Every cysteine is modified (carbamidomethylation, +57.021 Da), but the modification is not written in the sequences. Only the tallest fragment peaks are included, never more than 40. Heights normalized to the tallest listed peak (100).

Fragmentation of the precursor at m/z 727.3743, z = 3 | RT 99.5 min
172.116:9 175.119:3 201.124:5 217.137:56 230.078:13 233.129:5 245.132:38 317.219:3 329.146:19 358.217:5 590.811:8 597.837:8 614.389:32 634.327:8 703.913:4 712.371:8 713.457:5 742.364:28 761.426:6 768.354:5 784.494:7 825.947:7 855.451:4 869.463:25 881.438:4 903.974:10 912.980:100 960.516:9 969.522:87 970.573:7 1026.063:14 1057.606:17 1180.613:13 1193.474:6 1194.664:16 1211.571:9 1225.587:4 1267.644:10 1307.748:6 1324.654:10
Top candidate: NDVLDSLGVSPDLLPHDFAR, high
Error: +4.6 ppm | Explained intensity: 18% | Backbone bonds with an ion: 8 of 19 | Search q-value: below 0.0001 | Neutral mass: 2179.101 Da
Fragment ions:
172.116 9 ?
175.119 3 y1
201.124 5 ?
217.137 56 ?
230.078 13 b2
233.129 5 ?
245.132 38 ?
317.219 3 ?
329.146 19 b3
358.217 5 ?
590.811 8 y10 2+
597.837 8 ?
614.389 32 ?
634.327 8 y11 2+
703.913 4 ?
712.371 8 y13 2+
713.457 5 ?
742.364 28 y6
761.426 6 ?
768.354 5 ?
784.494 7 ?
825.947 7 ?
855.451 4 y7
869.463 25 ?
881.438 4 ?
903.974 10 ?
912.980 100 ?
960.516 9 ?
969.522 87 ?
970.573 7 ?
1026.063 14 ?
1057.606 17 ?
1180.613 13 y10
1193.474 6 ?
1194.664 16 ?
1211.571 9 ?
1225.587 4 ?
1267.644 10 y11
1307.748 6 ?
1324.654 10 ?
Another precursor seems to contribute: MLISSEDVLHSWAVPSLGLK, 3+, precursor 728.06. Ions: 245.13 b2 | 317.22 y3 | 358.22 b3 | 614.39 y6 | 713.46 y7 | 784.49 y8 | 970.57 y9 | 1057.61 y10 | 1194.66 y11 | 1307.75 y12

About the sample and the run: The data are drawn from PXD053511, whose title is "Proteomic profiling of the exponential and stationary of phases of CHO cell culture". Taxon: Cricetulus griseus. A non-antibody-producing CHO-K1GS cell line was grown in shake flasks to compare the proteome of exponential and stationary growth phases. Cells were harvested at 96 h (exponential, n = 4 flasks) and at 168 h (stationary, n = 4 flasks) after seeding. Recorded for this sample: strain: CHO-K1GS (non-antibody producing); material: cell pellet; medium: CD FortiCHO with 4 mM L-glutamine; treatment: cycloheximide before harvest; dose: 100 µg/ml for 5 min; time: 96 h (exponential phase). Digest: trypsin. Instrument = Orbitrap Eclipse; fragmentation = HCD.